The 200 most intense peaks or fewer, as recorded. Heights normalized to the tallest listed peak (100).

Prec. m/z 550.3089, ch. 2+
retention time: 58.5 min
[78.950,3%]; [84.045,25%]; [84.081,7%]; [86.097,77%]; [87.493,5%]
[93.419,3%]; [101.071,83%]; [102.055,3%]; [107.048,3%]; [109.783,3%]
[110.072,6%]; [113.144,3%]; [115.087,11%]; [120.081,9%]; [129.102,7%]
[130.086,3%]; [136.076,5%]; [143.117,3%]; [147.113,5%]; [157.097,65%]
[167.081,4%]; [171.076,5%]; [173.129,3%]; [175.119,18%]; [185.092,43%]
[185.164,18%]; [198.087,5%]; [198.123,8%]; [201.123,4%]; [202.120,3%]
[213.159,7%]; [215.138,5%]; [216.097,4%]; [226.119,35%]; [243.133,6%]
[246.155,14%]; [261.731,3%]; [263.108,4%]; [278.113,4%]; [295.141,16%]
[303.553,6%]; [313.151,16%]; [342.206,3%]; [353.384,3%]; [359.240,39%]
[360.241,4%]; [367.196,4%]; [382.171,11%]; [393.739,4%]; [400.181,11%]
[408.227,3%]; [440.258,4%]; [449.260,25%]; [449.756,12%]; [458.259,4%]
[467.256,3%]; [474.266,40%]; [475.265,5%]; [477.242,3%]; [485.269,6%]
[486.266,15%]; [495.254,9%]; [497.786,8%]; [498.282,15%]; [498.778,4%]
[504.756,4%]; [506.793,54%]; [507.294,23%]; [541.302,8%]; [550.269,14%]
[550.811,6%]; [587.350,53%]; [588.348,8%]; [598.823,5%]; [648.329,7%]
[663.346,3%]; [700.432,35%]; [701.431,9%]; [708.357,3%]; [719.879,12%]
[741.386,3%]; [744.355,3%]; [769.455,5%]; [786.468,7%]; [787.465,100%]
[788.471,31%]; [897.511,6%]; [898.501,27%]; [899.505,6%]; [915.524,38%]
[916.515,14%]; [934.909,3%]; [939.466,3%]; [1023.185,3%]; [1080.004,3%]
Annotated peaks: 175.119 y1, 246.155 y2, 359.240 y3, 474.266 y4, 587.350 y5, 700.432 y6, 787.465 y7, 915.524 y8, 506.793 y9^2, 185.092 b2, 313.151 b3, 400.181 b4, 342.206 y6-NH3^2, 769.455 y7-H2O, 897.511 y8-H2O, 898.501 y8-NH3, 449.260 y8-H2O^2, 449.756 y8-NH3^2, 497.786 y9-H2O^2, 498.282 y9-NH3^2, 167.081 b2-H2O, 295.141 b3-H2O, 382.171 b4-H2O, 495.254 b5-H2O, 157.097 a2, 541.302 p-H2O^2, 173.129 int(SL-CO), 198.087 int(QS-H2O), 198.123 int(PQ-CO), 201.123 int(SL), 216.097 int(QS), 226.119 int(PQ), 84.045 Imm-Q-NH3, 86.097 Imm-L/I, 101.071 Imm-Q, 360.241 y3 isotope, 507.294 y9^2 isotope, 588.348 y5 isotope, 701.431 y6 isotope, 788.471 y7 isotope, 899.505 y8-NH3 isotope
Suggested sequence: SPQSLLDLAR
Confidence in the match: near certain
Mods: none
Chemical formula: C47H82N14O16
Matched intensity: 77%
Protein match: non-specific serine/threonine protein kinase (TP53RK, A0AAA9TU86)
Location: 135-144
Organism: Bos taurus
Observed mass: 1098.603 Da
Stretches of unproven order: none

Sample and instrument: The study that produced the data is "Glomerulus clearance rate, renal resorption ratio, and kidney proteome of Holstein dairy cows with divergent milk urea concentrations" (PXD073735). The analysed material came from Bos taurus. Conditions of this sample: strain: German Holstein; material: kidney cortex and medulla; medium: total mixed ration, 15% crude protein. Proteolytic enzyme: trypsin. Mass spectrometer: Q Exactive HF.